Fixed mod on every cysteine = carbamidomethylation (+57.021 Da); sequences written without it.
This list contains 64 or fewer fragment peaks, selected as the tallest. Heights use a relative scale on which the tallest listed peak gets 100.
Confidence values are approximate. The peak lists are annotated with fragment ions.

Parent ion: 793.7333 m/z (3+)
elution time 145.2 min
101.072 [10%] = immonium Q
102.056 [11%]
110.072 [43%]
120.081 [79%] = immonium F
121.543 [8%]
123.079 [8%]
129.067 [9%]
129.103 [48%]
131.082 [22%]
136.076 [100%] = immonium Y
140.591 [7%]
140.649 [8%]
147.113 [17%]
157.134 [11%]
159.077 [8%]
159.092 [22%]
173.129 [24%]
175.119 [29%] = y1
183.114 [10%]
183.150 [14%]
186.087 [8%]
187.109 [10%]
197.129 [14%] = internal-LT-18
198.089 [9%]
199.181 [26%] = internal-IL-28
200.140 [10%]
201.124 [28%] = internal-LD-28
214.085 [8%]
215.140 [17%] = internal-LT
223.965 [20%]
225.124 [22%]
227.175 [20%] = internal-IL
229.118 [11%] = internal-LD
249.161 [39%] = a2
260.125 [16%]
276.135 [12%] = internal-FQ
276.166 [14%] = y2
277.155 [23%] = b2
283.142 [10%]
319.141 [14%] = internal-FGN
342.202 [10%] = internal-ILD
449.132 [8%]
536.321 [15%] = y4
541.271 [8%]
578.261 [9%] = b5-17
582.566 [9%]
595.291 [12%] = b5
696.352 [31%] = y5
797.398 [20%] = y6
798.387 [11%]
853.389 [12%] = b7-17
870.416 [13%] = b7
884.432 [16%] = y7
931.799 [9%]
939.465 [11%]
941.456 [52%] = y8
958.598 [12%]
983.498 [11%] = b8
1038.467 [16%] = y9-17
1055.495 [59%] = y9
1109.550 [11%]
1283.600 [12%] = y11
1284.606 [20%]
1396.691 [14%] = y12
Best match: LYFGNFQILDINGSTCFLTR, near certain
Elemental formula: C109H163N27O31S
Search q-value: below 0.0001
Neutral mass: 2378.178 Da
Order not shown by the fragments: L1-Y2, F3-N5, F6-Q7, D10-I11, F17-L18

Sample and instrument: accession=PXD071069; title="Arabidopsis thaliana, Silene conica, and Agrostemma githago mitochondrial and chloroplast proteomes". Conditions of this sample: organism: Arabidopsis thaliana; strain: Col-0; material: purified chloroplasts from rosette leaves; time: about 9 weeks after sowing; medium: potting mix, short day (10 h light); extract: PreOmics iST lysis, S-trap tryptic digest. Protein digestion was performed with trypsin. For these measurements the instrument was Q Exactive HF and fragmentation was done by HCD.